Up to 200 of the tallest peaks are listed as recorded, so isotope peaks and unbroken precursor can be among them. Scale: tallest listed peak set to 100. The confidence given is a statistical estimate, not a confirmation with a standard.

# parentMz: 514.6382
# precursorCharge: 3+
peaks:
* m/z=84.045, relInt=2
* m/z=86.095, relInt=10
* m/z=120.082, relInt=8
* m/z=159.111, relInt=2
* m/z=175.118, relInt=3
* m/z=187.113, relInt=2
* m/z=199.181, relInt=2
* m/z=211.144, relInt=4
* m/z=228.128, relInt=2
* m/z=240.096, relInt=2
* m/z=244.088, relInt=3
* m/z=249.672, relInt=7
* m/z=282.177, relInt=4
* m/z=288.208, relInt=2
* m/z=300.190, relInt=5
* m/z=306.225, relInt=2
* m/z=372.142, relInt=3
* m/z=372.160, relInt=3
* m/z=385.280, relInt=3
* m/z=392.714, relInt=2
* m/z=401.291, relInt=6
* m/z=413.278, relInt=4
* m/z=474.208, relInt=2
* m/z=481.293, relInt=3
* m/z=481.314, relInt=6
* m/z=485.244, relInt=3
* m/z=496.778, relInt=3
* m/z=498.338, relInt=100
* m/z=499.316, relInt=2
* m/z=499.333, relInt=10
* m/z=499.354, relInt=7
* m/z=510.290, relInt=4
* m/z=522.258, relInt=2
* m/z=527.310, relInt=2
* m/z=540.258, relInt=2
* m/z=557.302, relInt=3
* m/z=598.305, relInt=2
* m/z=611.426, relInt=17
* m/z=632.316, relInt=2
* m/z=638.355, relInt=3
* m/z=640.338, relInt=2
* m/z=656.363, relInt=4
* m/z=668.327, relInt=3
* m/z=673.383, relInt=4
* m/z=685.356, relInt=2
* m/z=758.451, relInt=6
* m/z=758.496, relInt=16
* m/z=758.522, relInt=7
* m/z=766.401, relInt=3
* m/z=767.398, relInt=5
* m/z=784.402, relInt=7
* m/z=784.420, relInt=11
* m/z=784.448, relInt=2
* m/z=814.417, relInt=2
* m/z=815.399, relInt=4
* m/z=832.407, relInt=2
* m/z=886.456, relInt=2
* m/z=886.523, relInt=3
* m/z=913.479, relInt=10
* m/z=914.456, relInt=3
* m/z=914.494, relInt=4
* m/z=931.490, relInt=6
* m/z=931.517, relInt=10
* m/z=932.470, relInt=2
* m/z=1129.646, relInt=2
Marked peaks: y4 498.338, y5 611.426, y6 758.496, b7 784.420, imm. L/I 86.095, b8-H2O 913.479, imm. F 120.082, y4²⁺ 249.672, y3 401.291, y4-NH3 481.314, b8 931.490, b3 300.190, b7-NH3 767.398, b3-H2O 282.177, b6 656.363, b4 413.278, b5-NH3 510.290, int(LP) 211.144, b8-NH3 914.456, y1 175.118, a4 385.280, b7-H2O 766.401, b6-H2O 638.355, imm. E-H2O 84.045, y2 288.208, y9 1129.646, a2 159.111, b5 527.310
ID: VSLLNEQFLPLIR
How sure: 99%
Not ruled out: n/a
Modified residues: none; Precursor error: -3.2 ppm; Explained intensity: 67%; From protein: HEAT repeat-containing protein 1 (HEATR1, Q9H583)

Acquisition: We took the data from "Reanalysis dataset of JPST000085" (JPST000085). Taxon: Homo sapiens. Conditions of this sample: strain: 585A1 induced pluripotent stem cell line; material: cells. Peptides were produced with trypsin as the protease. Instrument = TripleTOF 5600.